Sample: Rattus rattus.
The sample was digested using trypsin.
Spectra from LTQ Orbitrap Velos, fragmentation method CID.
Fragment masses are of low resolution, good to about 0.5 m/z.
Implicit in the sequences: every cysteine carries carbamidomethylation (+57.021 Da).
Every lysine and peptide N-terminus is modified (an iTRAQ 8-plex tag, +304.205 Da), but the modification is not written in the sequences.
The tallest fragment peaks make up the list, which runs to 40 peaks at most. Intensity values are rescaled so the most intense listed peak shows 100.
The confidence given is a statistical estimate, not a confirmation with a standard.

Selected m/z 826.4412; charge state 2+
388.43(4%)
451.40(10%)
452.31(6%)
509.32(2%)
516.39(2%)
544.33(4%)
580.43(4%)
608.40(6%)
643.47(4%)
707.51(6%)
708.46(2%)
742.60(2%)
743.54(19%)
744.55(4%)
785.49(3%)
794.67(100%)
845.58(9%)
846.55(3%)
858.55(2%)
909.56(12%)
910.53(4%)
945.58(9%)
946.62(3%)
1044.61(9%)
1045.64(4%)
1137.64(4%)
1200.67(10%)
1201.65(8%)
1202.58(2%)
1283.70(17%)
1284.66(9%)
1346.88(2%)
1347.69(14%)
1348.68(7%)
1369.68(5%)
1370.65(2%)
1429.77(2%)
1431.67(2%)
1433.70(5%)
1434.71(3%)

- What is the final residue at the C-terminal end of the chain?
  K = lysine.

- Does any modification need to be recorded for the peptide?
  Yes, the peptide bears oxidation on M1.

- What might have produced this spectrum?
  M(ox)GVVSDYEK [firm]

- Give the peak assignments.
  451.40: y1, 743.54: y3, 858.55: y4, 945.58: y5, 1044.61: y6, 1200.67: y8, 452.31: b1, 509.32: b2, 608.40: b3, 707.51: b4, 794.67: b5, 909.56: b6, 1201.65: b8, 708.46: b4 isotope, 744.55: y3 isotope, 910.53: b6 isotope, 946.62: y5 isotope, 1045.64: y6 isotope, 1202.58: b8 isotope

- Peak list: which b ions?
  b1, b2, b3, b4, b5, b6 and b8.

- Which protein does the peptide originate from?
  Ubiquitin-like modifier-activating enzyme 5 (Uba5, Q5M7A4, Rattus norvegicus), residues 60 to 68.

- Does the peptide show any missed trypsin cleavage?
  Count: 0.

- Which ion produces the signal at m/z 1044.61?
  m/z 1044.61 is y6: the last 6 residues (VSDYEK), charge 1+.